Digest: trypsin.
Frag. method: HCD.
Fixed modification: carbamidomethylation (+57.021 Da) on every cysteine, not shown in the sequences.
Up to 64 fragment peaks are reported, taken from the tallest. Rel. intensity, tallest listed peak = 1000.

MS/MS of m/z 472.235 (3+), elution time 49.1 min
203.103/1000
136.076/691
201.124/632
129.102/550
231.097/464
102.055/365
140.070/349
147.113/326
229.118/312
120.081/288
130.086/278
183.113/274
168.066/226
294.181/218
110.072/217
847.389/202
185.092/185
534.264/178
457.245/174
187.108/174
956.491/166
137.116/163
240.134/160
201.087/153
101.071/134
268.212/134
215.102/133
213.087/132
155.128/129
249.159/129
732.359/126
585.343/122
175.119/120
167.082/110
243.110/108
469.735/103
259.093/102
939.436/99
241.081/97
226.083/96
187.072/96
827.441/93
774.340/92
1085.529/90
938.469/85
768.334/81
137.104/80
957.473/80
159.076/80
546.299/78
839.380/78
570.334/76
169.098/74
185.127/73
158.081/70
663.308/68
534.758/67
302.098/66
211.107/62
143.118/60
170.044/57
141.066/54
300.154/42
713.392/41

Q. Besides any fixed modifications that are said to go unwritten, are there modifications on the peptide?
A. The answer is no.

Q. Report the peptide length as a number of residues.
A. 11 amino acid residues.

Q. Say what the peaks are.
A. imm Q (101.07); imm E (102.06); imm F (120.08); y1-H2O (129.10); y1-NH3 (130.09); imm Y (136.08); y1 (147.11); a2 (203.10); b2-H2O (213.09); b2 (231.10); y2 (294.18); y3 (457.25); y8-H2O^2 (534.26); y8-NH3^2 (534.76); y4 (585.34); y5 (713.39); y6 (827.44); y7-H2O (938.47); y7 (956.49); y8 (1085.53)

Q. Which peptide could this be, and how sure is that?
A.
1. TEVEENQKYFK - 99%

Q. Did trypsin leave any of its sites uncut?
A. The sequence shows 1: after K8.

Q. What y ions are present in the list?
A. y1, y2, y3, y4, y5, y6, y7 and y8.

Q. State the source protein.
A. UDP-glucose:glycoprotein glucosyltransferase 1 (UGGT1, Q9NYU2), residues 371 to 381.

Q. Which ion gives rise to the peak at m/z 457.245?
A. It is y3 at m/z 457.245: the last 3 residues (YFK), charge 1+.